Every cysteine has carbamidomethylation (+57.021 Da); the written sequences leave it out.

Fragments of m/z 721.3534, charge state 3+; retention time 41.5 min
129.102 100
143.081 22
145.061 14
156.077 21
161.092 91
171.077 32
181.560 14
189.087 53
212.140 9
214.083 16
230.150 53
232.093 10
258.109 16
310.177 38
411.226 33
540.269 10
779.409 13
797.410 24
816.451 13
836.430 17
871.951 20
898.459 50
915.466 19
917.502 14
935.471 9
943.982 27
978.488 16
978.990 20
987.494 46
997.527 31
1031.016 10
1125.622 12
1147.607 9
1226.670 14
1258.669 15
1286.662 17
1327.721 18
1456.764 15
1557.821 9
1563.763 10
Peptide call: TSSGSANTETTKVTGSLETKY [confident]
Modifications: none; Elemental formula: C89H148N24O38; Monoisotopic mass: 2161.0386 Da; Share of listed intensity explained: 76%; Cleavages seen: 17 of 20; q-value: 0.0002; Stretches of unproven order: G15-L17, K20-Y21
Assignments: 310.177 y2, 411.226 y3, 540.269 y4, 797.410 y7, 898.459 y8, 997.527 y9, 1125.622 y10, 1226.670 y11, 1327.721 y12, 1456.764 y13, 1557.821 y14, 779.409 y14++, 836.430 y15++, 871.951 y16++, 915.466 y17++, 943.982 y18++, 987.494 y19++, 1031.016 y20++, 189.087 b2, 935.471 y18-NH3++, 978.488 y19-H2O++, 171.077 b2-H2O, 258.109 b3-H2O, 161.092 a2, 145.061 int SG, 212.140 int TK-H2O, 214.083 int SSG-H2O, 230.150 int TK, 232.093 int SSG, 978.990 y19-H2O++ isotope

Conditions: The sample analysed here came from Homo sapiens. Cleavage enzyme: chymotrypsin. For these measurements the instrument was Orbitrap Eclipse and fragmentation was done by HCD.